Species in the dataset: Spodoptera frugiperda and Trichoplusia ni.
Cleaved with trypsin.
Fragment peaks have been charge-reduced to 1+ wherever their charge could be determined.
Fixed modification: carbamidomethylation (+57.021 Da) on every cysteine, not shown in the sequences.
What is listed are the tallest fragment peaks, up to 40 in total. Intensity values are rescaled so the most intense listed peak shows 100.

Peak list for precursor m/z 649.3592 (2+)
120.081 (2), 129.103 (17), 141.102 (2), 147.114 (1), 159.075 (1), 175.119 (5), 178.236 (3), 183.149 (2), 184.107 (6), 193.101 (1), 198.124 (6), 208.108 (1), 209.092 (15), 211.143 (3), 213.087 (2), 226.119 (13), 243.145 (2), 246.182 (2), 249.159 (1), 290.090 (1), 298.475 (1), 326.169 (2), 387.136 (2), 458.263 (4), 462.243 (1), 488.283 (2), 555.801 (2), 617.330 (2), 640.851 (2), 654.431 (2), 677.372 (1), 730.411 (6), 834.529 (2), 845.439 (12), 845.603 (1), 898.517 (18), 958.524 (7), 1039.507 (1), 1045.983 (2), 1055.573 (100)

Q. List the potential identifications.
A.
1) NKPLDLEALER - almost certain, 99%

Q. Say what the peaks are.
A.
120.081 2 n/a
129.103 17 n/a
141.102 2 n/a
147.114 1 n/a
159.075 1 n/a
175.119 5 y1
178.236 3 n/a
183.149 2 int PL-CO
184.107 6 n/a
193.101 1 n/a
198.124 6 n/a
208.108 1 n/a
209.092 15 n/a
211.143 3 int PL
213.087 2 n/a
226.119 13 b2-NH3
243.145 2 b2
246.182 2 n/a
249.159 1 n/a
290.090 1 n/a
298.475 1 n/a
326.169 2 int PLD
387.136 2 n/a
458.263 4 n/a
462.243 1 n/a
488.283 2 y4
555.801 2 n/a
617.330 2 y5
640.851 2 precursor-NH3 2+
654.431 2 n/a
677.372 1 n/a
730.411 6 y6
834.529 2 n/a
845.439 12 y7
845.603 1 n/a
898.517 18 n/a
958.524 7 y8
1039.507 1 n/a
1045.983 2 n/a
1055.573 100 y9

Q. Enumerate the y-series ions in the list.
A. y1, y4, y5, y6, y7, y8 and y9.

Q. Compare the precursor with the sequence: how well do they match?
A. Calculated m/z 649.3592 implies an error of +0.1 ppm.

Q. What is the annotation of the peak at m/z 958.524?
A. The ion y8 accounts for m/z 958.524: the last 8 residues (LDLEALER), charge 1+.

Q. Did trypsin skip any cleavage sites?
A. It has none.